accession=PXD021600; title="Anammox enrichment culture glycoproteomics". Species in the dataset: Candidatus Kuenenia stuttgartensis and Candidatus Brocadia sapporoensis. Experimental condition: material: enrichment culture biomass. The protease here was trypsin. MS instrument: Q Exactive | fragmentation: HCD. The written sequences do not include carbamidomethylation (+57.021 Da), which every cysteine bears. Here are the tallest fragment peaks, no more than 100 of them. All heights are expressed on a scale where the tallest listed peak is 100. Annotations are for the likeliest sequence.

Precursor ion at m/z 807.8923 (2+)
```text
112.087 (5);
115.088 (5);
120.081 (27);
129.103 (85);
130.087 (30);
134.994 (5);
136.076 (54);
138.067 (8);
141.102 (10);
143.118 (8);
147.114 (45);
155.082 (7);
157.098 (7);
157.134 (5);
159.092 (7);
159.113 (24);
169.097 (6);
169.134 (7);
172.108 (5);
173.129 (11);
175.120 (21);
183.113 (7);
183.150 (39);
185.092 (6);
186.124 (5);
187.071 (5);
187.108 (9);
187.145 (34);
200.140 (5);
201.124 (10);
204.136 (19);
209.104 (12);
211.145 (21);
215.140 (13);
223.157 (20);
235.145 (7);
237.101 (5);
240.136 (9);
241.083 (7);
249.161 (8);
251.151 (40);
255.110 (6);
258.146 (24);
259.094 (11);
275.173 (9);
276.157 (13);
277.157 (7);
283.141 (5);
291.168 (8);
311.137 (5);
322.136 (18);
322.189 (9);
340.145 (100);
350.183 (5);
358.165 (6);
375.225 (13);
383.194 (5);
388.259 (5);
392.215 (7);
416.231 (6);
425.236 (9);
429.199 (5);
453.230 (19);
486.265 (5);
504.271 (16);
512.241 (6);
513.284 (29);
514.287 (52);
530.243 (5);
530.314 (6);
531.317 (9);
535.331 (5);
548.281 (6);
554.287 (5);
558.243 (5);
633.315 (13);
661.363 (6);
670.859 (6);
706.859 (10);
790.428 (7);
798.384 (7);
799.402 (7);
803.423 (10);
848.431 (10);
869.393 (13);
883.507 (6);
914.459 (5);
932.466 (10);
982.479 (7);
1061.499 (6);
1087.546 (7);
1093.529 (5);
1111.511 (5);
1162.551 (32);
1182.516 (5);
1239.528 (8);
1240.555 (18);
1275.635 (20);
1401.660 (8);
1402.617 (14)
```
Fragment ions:
* 340.145 = b3
* 129.103 = y1-H2O
* 147.114 = y1
* 1162.551 = y10
* 130.087 = y1-NH3
* 258.146 = y2-H2O
* 1275.635 = y11
* 453.230 = b4
* 322.136 = b3-H2O
* 1240.555 = b11
* 504.271 = y4
* 375.225 = y3
* 276.157 = y2
* 869.393 = b8
* 633.315 = y5
* 803.423 = y7
* 932.466 = y8
* 706.859 = y12++
* 425.236 = a4
* 322.189 = AHL internal
* 982.479 = b9
* 1061.499 = y9
* 358.165 = EEV internal
* 554.287 = b5
* 1111.511 = b10
* 914.459 = y8-H2O
* 429.199 = EEGI internal
* 486.265 = y4-H2O
Best hit: MAHLTEEGIEEVEK
Assignment confidence: almost certain
Not ruled out: none
Mods: none | Molecular formula: C68H111N17O26S | Intensity explained: 41% | Bond coverage: 12 of 13 | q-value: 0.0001 | Neutral mass: 1613.770 Da | Order not fixed by the main ion series: M1-A2